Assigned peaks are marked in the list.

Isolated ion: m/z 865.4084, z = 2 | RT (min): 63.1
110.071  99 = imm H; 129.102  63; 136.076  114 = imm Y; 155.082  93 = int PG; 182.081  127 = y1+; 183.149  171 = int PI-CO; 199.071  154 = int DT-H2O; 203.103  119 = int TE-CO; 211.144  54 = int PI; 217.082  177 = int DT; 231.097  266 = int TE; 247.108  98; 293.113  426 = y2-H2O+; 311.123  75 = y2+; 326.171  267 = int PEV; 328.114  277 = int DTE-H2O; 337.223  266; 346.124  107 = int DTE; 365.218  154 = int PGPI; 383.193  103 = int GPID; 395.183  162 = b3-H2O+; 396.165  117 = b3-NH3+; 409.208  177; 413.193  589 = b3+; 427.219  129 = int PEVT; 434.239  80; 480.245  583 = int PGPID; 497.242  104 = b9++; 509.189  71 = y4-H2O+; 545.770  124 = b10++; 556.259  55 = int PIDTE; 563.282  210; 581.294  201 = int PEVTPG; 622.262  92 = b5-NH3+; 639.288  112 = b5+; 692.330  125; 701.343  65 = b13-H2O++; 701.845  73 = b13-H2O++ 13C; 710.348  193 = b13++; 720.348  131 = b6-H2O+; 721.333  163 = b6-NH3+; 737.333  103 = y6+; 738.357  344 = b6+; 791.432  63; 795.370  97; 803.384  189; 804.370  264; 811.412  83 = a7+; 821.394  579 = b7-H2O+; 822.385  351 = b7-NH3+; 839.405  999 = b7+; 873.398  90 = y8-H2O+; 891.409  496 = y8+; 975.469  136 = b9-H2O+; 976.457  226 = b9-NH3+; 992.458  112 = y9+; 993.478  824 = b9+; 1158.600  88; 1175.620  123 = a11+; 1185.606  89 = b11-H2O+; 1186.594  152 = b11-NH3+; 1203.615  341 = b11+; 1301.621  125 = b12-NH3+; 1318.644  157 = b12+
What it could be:
1. QFHPEVTPGPIDTEY 99%
Formula: C79H112N18O26 | Precursor error: +1.6 ppm | Share of listed intensity explained: 87% | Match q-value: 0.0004 | Species: Homo sapiens | Precursor neutral mass: 1728.802 Da

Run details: Sample organism: Homo sapiens. Sample conditions: extract: HLA-I bound peptides (immunoprecipitation). No enzymatic digestion preceded the measurement of these peptides. These are HCD spectra acquired on Orbitrap Fusion Lumos.